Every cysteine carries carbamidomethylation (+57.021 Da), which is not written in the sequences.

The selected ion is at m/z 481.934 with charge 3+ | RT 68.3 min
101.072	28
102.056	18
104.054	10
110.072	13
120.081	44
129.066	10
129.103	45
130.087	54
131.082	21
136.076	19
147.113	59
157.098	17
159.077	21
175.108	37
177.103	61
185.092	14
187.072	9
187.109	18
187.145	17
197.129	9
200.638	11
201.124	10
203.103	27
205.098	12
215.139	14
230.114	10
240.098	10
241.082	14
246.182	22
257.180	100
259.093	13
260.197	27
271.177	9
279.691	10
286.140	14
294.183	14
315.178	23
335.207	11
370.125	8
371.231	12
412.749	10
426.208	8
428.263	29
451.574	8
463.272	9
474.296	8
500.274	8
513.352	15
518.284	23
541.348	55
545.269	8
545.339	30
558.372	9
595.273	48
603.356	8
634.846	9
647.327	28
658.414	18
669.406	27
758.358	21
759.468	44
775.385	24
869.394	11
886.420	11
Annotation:
y1: 147.113
b5: 541.348
y1-NH3: 130.087
y1-H2O: 129.103
b4: 428.263
y5: 647.327
immonium Q: 101.072
b6: 669.406
y2: 260.197
y6: 775.385
b3: 315.178
y4: 518.284
a2: 131.082
b2: 159.077
y6-NH3: 758.358
immonium E: 102.056
a5: 513.352
y3-H2O: 371.231
y7-NH3: 886.420
b6^2+: 335.207
y10-NH3^2+: 634.846
b5^2+: 271.177
y4-H2O: 500.274
Possible sequences:
#1 SARLLQQEEEIK | almost certain
Modifications: none
Molecular formula: C61H106N18O22
Intensity explained: 42%
Cleavages seen: 9 of 11
From protein: Arginine--tRNA ligase, cytoplasmic (RARS1, P54136)
Organism: Homo sapiens
Observed mass: 1442.780 Da

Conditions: Sample source (organism): Homo sapiens. Sample details: material: colorectal tissue, microdissected cells (FFPE); clinical group: adenoma. Fragmentation type: HCD.